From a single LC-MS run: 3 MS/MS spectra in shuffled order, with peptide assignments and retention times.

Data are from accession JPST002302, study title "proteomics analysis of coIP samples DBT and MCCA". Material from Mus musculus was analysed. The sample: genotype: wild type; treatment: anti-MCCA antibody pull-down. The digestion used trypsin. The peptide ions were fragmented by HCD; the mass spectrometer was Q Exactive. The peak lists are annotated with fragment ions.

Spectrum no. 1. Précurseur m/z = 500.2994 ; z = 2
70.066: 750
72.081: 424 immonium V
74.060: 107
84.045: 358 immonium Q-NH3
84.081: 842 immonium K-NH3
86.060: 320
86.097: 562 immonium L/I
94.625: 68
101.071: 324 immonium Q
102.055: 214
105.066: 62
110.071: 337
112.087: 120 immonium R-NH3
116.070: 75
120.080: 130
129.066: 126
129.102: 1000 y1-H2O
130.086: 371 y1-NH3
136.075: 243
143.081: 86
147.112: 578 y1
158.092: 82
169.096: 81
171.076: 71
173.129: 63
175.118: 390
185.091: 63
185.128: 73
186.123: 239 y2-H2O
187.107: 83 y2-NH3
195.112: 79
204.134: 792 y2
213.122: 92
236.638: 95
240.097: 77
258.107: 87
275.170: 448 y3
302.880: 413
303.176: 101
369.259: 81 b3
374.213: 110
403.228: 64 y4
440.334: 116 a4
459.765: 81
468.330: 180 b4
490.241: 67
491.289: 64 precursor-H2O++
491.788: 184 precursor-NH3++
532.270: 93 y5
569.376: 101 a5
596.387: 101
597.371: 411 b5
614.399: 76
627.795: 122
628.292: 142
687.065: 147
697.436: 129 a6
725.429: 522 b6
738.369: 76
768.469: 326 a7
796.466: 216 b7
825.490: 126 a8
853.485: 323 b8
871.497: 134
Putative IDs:
1) RLVVQ[Deamidated]QAGK, probability 95%
Elution time: 7.5 minutes

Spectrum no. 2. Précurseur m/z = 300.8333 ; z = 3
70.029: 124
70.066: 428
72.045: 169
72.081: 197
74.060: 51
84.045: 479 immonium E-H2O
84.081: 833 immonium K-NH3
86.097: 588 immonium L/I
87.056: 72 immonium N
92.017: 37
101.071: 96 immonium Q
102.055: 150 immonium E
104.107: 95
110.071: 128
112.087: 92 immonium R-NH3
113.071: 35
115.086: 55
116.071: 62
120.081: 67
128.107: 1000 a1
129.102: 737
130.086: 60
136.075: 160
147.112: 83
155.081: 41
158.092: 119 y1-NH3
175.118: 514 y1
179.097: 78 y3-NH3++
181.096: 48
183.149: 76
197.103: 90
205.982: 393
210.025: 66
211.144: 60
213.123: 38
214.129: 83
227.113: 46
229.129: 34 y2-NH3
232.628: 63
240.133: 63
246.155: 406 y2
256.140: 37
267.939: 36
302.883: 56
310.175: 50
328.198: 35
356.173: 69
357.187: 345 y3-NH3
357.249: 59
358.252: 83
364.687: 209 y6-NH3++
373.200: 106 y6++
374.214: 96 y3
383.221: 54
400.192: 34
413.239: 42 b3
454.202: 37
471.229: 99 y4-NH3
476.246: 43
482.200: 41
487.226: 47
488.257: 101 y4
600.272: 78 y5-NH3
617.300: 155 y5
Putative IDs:
1) [Acetyl]-LKENQAR, probability 90%
Elution time: 5.5 minutes

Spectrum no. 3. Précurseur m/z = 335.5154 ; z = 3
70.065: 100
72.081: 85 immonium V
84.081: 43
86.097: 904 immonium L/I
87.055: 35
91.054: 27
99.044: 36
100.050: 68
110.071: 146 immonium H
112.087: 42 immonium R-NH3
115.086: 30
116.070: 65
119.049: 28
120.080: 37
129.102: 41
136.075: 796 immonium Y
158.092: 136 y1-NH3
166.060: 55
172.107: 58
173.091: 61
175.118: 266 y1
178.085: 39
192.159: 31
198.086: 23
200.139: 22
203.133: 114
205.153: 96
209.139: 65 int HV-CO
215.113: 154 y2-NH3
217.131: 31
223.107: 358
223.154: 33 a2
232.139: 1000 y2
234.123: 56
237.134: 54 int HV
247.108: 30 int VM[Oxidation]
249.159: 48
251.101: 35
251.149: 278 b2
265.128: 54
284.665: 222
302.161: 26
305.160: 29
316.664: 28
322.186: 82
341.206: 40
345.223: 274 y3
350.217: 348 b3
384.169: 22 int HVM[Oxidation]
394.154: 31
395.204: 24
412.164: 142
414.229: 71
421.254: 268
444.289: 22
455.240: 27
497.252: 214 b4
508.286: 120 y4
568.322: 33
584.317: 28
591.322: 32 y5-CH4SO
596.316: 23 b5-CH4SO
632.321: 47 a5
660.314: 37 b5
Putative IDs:
1) LHVM[Oxidation]YIGR, probability 99%
Elution time: 13.2 minutes